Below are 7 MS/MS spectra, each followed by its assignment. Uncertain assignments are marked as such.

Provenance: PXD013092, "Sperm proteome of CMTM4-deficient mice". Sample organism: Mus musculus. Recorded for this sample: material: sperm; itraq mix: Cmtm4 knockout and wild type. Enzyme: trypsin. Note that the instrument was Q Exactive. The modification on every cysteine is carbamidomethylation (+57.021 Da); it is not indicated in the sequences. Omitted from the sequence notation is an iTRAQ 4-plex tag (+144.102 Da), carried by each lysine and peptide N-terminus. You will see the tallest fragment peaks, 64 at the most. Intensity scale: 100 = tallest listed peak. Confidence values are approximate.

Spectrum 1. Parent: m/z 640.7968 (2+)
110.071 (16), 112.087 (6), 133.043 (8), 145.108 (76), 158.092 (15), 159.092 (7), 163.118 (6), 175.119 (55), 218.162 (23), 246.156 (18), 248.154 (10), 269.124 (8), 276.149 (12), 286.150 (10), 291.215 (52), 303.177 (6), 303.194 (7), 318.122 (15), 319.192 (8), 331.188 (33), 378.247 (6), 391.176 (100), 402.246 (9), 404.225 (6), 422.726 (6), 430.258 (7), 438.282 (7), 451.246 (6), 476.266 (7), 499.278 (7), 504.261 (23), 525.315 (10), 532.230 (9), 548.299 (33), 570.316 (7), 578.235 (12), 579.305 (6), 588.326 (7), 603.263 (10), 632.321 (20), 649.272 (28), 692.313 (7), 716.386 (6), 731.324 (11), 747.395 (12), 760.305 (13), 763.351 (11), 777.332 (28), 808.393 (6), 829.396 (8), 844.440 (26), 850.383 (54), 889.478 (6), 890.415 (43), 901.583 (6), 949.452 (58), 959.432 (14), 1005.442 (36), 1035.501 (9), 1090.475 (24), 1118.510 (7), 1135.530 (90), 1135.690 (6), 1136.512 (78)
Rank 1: MDIQAGS(+27.99)ACR - 80%
What each peak is:
  175.119 y1
  578.235 y5
  649.272 y6
  777.332 y7
  890.415 y8
  1005.442 y9
  276.149 b1
  391.176 b2
  504.261 b3
  632.321 b4
  158.092 y1-NH3
  318.122 y2-NH3
  760.305 y7-NH3
  248.154 a1
  476.266 a3
  112.087 R-NH3 immonium
  133.043 C(cam) immonium
  145.108 cleaved tag

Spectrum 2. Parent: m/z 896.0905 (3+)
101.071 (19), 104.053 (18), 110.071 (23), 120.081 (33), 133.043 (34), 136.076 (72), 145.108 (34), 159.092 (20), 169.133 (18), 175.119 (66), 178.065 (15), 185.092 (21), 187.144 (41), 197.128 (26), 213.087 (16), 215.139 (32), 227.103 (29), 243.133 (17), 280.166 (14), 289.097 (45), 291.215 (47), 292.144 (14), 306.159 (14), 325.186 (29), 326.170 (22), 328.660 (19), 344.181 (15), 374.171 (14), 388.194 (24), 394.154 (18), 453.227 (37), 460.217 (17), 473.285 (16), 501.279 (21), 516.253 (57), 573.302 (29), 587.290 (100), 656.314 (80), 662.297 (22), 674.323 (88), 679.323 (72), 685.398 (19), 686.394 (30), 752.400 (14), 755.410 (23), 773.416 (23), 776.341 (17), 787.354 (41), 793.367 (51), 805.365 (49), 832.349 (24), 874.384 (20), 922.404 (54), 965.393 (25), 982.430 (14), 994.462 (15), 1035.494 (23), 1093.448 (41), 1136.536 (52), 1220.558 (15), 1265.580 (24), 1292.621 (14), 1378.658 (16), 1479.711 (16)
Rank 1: ENQASMCQLTLETLENPEFMR picked at isotope +1 - 99%
Modified residues: only the fixed ones | Organism: Mus musculus
What each peak is:
  175.119 y1
  306.159 y2
  453.227 y3
  679.323 y5
  793.367 y6
  922.404 y7
  1035.494 y8
  1136.536 y9
  1265.580 y10
  1378.658 y11
  1479.711 y12
  388.194 b2
  516.253 b3
  587.290 b4
  674.323 b5
  805.365 b6
  965.393 b7
  1093.448 b8
  662.297 y5-NH3
  776.341 y6-NH3
  656.314 b5-H2O
  787.354 b6-H2O
  187.144 int LT-CO
  197.128 int LT-H2O
  215.139 int LT
  227.103 int PE
  243.133 int LE
  289.097 int CQ
  326.170 int TLE-H2O
  344.181 int TLE
  374.171 int PEF
  101.071 Q immonium
  104.053 M immonium
  120.081 F immonium
  133.043 C(cam) immonium
  145.108 cleaved tag

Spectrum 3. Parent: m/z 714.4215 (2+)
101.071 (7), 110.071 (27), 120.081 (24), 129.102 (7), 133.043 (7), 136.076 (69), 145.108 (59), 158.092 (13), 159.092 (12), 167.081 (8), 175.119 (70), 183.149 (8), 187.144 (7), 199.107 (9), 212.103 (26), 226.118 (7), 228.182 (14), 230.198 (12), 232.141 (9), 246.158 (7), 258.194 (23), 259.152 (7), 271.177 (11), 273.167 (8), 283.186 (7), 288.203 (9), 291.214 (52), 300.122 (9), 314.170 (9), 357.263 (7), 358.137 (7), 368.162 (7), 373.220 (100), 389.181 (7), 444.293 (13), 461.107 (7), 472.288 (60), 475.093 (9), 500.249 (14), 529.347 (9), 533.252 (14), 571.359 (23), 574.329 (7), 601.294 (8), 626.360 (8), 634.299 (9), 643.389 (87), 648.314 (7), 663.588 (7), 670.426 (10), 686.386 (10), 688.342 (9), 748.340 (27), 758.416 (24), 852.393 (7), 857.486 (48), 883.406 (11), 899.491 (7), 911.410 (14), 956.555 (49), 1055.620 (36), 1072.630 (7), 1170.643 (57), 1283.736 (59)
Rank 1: IDVVVN(+0.98)NAGILR - 98%
Modified residues: deamidation on N6 | Organism: Mus musculus
What each peak is:
  175.119 y1
  288.203 y2
  529.347 y5
  643.389 y6
  758.416 y7
  857.486 y8
  956.555 y9
  1055.620 y10
  1170.643 y11
  258.194 b1
  373.220 b2
  472.288 b3
  571.359 b4
  670.426 b5
  899.491 b7
  158.092 y1-NH3
  271.177 y2-NH3
  626.360 y6-NH3
  230.198 a1
  444.293 a3
  314.170 int DVV
  358.137 int N(+0.98)NAG
  145.108 cleaved tag

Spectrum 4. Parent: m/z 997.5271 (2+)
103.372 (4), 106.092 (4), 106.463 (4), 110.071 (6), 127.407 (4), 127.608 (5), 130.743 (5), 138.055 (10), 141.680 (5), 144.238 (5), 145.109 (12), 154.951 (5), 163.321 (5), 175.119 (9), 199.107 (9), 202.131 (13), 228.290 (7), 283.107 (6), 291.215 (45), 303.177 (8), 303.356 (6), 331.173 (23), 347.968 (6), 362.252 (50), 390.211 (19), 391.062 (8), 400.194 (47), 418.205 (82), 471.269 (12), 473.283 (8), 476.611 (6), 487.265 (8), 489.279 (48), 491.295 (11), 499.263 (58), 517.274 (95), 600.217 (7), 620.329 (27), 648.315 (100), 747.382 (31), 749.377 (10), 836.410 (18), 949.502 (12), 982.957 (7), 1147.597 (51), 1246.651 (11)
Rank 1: GESVMVVPTLSEEEAK picked at isotope +1 - 99%
Modified residues: only the fixed ones | Organism: Mus musculus
What each peak is:
  291.215 y1
  362.252 y2
  491.295 y3
  749.377 y5
  836.410 y6
  949.502 y7
  1147.597 y9
  202.131 b1
  331.173 b2
  418.205 b3
  517.274 b4
  648.315 b5
  747.382 b6
  473.283 y3-H2O
  400.194 b3-H2O
  499.263 b4-H2O
  303.177 a2
  390.211 a3
  489.279 a4
  199.107 int PT
  145.109 cleaved tag

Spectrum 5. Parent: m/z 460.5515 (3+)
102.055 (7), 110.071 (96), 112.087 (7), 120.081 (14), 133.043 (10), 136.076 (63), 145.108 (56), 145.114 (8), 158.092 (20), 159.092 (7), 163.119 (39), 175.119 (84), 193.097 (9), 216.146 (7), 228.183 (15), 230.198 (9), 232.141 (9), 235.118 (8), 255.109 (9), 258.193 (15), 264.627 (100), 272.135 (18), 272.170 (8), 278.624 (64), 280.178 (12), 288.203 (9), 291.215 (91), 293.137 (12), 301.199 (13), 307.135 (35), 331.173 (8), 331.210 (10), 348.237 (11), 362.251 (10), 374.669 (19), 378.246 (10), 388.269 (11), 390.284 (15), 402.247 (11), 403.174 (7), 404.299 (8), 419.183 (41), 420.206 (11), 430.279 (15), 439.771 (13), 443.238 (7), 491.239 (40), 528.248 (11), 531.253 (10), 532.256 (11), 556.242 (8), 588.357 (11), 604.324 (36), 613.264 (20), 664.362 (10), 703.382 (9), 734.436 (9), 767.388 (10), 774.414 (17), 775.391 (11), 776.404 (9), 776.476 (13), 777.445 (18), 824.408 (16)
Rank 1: CGGHGYLAMNR - 99%
Modified residues: only the fixed ones | Organism: Mus musculus | Termini: one end was not made by the enzyme
What each peak is:
  175.119 y1
  420.206 y3
  491.239 y4
  604.324 y5
  767.388 y6
  824.408 y7
  419.183 b3
  556.242 b4
  278.624 b4 2+
  613.264 b5
  307.135 b5 2+
  158.092 y1-NH3
  272.135 y2-NH3
  403.174 y3-NH3
  528.248 a4
  110.071 H immonium
  112.087 R-NH3 immonium
  133.043 C(cam) immonium
  136.076 Y immonium
  145.108 cleaved tag

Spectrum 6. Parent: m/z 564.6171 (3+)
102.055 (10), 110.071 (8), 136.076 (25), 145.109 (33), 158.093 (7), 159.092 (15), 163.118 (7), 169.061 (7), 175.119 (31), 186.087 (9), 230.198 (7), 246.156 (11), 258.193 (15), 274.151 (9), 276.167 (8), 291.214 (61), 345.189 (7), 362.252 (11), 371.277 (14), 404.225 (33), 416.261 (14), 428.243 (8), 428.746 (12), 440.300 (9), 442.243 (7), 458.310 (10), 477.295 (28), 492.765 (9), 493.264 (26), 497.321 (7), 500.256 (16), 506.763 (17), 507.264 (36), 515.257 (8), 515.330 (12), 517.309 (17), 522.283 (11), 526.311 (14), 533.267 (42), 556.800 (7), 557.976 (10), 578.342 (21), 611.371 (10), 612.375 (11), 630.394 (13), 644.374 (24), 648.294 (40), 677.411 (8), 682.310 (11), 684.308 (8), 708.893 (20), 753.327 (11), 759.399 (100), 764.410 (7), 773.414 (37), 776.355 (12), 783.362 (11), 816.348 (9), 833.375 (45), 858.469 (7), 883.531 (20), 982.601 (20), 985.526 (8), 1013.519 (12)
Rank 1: LLSGEDVGQDEGATR picked at isotope +1 - 99%
Modified residues: only the fixed ones | Organism: Mus musculus
What each peak is:
  175.119 y1
  276.167 y2
  404.225 y4
  533.267 y5
  648.294 y6
  776.355 y7
  833.375 y8
  258.193 b1
  371.277 b2
  458.310 b3
  515.330 b4
  644.374 b5
  759.399 b6
  858.469 b7
  158.093 y1-NH3
  515.257 y5-H2O
  816.348 y8-NH3
  440.300 b3-H2O
  497.321 b4-H2O
  230.198 a1
  102.055 E immonium
  145.109 cleaved tag

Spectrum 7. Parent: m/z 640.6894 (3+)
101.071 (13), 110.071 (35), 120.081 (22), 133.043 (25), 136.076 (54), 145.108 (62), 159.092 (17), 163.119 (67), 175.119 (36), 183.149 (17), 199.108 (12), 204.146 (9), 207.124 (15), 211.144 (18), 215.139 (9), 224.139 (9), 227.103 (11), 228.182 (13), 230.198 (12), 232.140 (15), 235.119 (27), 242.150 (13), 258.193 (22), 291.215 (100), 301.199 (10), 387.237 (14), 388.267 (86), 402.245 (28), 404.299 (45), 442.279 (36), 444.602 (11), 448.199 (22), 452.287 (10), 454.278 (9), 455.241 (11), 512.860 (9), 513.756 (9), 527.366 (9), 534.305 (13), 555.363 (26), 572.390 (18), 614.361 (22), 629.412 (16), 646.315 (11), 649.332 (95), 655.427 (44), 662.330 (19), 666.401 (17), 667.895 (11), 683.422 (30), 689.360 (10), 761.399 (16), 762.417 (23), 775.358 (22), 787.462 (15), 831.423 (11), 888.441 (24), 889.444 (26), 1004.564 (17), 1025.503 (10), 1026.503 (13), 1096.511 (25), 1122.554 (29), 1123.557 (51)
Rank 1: SPLLQLPHIEEDNLR picked at isotope +2 - 99%
Modified residues: only the fixed ones | Organism: Mus musculus
What each peak is:
  175.119 y1
  402.245 y3
  646.315 y5
  775.358 y6
  888.441 y7
  1025.503 y8
  1122.554 y9
  232.140 b1
  442.279 b3
  555.363 b4
  683.422 b5
  666.401 b5-NH3
  204.146 a1
  301.199 a2
  527.366 a4
  655.427 a5
  452.287 int PLLQ
  101.071 Q immonium
  110.071 H immonium
  145.108 cleaved tag
  889.444 y7 isotope
  1026.503 y8 isotope
  1123.557 y9 isotope